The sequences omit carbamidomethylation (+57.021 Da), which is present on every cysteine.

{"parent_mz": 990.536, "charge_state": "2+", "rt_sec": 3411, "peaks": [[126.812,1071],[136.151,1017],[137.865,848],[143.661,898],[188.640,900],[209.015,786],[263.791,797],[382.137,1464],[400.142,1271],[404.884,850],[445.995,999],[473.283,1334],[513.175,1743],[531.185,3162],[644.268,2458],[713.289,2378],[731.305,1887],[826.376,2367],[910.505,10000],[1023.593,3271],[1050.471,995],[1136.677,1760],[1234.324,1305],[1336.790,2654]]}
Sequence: GN(-17.03)GTSMISLIIPPKDQVAR, probability 35%
Assignments: 910.51 is y8, 1023.59 is y9, 531.19 is b6, 1336.79 is y12, 644.27 is b7, 713.29 is b8-H2O, 826.38 is b9-H2O, 731.31 is b8, 1136.68 is y10, 513.18 is b6-H2O, 382.14 is b5-H2O, 473.28 is y4, 400.14 is b5

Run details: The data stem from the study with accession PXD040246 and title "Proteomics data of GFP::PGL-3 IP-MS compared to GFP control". Origin (species): Caenorhabditis elegans. Recorded for this sample: material: embryos; treatment: heat stress (26 °C); extract: GFP-Trap immunoprecipitation. Protease: trypsin. MS2 spectra: HCD, acquired on Orbitrap Exploris 480.